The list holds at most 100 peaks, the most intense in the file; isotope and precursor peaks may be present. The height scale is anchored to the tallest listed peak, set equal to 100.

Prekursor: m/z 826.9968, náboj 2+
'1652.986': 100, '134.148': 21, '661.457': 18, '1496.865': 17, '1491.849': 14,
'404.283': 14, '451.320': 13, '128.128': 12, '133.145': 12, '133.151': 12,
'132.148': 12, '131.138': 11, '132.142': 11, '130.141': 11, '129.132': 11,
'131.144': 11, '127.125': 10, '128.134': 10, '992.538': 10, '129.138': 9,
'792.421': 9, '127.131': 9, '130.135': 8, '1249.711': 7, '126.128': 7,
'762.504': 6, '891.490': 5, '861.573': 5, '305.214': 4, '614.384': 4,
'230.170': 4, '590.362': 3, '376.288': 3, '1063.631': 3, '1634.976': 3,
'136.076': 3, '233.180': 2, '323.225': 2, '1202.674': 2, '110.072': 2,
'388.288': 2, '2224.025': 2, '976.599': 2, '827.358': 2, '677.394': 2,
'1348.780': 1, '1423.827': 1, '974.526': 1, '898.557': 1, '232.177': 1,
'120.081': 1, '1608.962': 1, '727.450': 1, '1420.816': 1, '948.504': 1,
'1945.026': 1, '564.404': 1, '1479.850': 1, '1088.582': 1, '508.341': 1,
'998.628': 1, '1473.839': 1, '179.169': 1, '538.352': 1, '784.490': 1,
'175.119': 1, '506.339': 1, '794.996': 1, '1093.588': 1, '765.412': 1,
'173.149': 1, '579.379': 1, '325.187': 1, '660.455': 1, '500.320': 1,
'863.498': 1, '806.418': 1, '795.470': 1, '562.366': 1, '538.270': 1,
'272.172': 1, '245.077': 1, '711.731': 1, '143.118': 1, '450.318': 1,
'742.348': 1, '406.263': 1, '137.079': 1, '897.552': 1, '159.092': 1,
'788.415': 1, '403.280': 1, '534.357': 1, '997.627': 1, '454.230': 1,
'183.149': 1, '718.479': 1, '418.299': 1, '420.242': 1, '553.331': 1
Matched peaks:
m/z 451.320: y1 +K(tmtpro)
m/z 564.404: y2 +L
m/z 661.457: y3 +P
m/z 762.504: y4 +T
m/z 861.573: y5 +V
m/z 976.599: y6 +D
m/z 1063.631: y7 +S
m/z 1249.711: y8 +W
m/z 404.283: b1 +(tmtpro)-V
m/z 590.362: b2 +W
m/z 677.394: b3 +S
m/z 792.421: b4 +D
m/z 891.490: b5 +V
m/z 992.538: b6 +T
m/z 1202.674: b8 +PL
m/z 974.526: b6-H2O
m/z 376.288: a1
m/z 562.366: a2
m/z 863.498: a5
m/z 1652.986: parent
m/z 159.092: W immonium
m/z 305.214: cleaved tag
m/z 126.128: tag reporter
m/z 127.125: tag reporter
m/z 127.131: tag reporter
m/z 128.128: tag reporter
m/z 128.134: tag reporter
m/z 129.132: tag reporter
m/z 129.138: tag reporter
m/z 130.135: tag reporter
m/z 130.141: tag reporter
m/z 131.138: tag reporter
m/z 131.144: tag reporter
m/z 132.142: tag reporter
m/z 132.148: tag reporter
m/z 133.145: tag reporter
m/z 133.151: tag reporter
m/z 134.148: tag reporter
Matches:
  (tmtpro)-VWSDVTPLK(tmtpro) (confidence 0.99)
Modified residues: a TMTpro tag on the N-terminus and a TMTpro tag on K9 | Theoretical neutral mass: 1651.9794 Da | Mass error: -0.2 ppm | Protein match: 72 kDa type IV collagenase (MMP2, A0A9F2R595) | Protein positions: 167-175 | Organism: Python bivittatus | Measured neutral mass: 1651.979 Da

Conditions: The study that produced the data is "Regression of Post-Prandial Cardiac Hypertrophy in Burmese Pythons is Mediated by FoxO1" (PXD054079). Species of origin: Python bivittatus. The sample: material: heart ventricle tissue; mixed: pooled feeding timepoints (TMT multiplex). The sample was digested using trypsin. Tandem mass spectra were obtained on Q Exactive HF-X. Fragment m/z values are singly charged equivalents where a charge could be assigned, and as recorded otherwise.